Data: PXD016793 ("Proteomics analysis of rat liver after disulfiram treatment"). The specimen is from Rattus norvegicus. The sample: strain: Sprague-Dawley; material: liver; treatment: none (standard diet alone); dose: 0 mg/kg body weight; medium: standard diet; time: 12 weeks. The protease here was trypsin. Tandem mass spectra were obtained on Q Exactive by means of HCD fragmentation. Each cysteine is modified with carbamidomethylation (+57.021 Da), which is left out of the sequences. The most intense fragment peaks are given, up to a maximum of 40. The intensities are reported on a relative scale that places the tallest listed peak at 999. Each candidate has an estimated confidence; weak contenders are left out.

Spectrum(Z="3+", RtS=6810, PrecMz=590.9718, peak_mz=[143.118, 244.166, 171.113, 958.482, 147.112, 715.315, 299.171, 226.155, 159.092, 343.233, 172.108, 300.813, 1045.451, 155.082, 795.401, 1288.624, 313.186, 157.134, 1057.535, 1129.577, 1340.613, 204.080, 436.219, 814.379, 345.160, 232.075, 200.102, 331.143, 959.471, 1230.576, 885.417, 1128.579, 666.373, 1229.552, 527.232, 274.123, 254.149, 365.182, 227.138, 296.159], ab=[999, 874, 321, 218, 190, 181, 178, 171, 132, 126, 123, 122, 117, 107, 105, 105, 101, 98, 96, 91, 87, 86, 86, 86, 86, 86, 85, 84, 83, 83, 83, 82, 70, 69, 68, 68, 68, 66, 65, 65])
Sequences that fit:
- AVQALCAVYEHWVPK, 99%
Modified residues: only the fixed ones
Elemental formula: C82H123N21O21S
Precursor mass error: +0.7 ppm
Bond coverage: 11 of 14
From protein: UDP-glucose 6-dehydrogenase (Ugdh, O70199)
Taxon: Rattus norvegicus
Explained peaks: a2 = 143.118; y2 = 244.166; b2 = 171.113; y7 = 958.482; y1 = 147.112; b3 = 299.171; y2-H2O = 226.155; imm W = 159.092; y3 = 343.233; QA-CO internal = 172.108; y6 = 795.401; y10 = 1288.624; QAL internal = 313.186; y8 = 1057.535; y9 isotope = 1129.577; CA-CO internal = 204.080; ALC internal = 345.160; CA internal = 232.075; QA internal = 200.102; CAV internal = 331.143; b9-NH3 = 959.471; y9 = 1128.579; y5 = 666.373; LC internal = 274.123; y2-NH3 = 227.138